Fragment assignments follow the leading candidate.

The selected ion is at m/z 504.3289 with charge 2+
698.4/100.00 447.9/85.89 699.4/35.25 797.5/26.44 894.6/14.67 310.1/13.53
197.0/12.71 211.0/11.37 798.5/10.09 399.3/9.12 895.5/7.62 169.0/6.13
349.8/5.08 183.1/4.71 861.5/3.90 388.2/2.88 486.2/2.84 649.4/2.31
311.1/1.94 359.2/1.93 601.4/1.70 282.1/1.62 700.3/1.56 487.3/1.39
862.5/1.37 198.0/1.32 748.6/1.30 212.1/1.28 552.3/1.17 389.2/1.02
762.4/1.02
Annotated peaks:
- 698.4: y6
- 447.9: y8^2
- 699.4: y6 13C
- 797.5: y7
- 894.6: y8
- 310.1: b3
- 211.0: b2
- 798.5: y7 13C
- 399.3: y7^2
- 895.5: y8 13C
- 349.8: y6^2
- 183.1: a2
- 861.5: b8
- 649.4: b6
- 359.2: y3
- 862.5: b8 13C
- 762.4: b7
Candidate: IPVPLELVK
Probability correct: 0.99
PTMs: none; Monoisotopic mass: 1006.6427 Da; Precursor mass error: +0.6 ppm; Bonds covered: 6 of 8; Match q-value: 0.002; Species: Thermaerobacillus caldiproteolyticus; Precursor neutral mass: 1006.643 Da; Termini: one end was not made by the enzyme; Order not shown by the fragments: P4-E6

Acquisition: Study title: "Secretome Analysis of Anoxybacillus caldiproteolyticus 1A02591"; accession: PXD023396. Biological source: Thermaerobacillus caldiproteolyticus. The sample: strain: 1A02591; material: culture supernatant (secretome); medium: casein medium (0.3% casein, 0.2% yeast extract, artificial seawater, pH 7.5); time: 12 h growth at 55°C; extract: TCA/acetone precipitated proteins, trypsin digest; genome: JAEILW000000000. Peptides were produced with trypsin as the protease. Instrument and fragmentation method: LTQ Orbitrap Elite, CID. Fragments were measured at unit resolution, so match them within 0.5 m/z.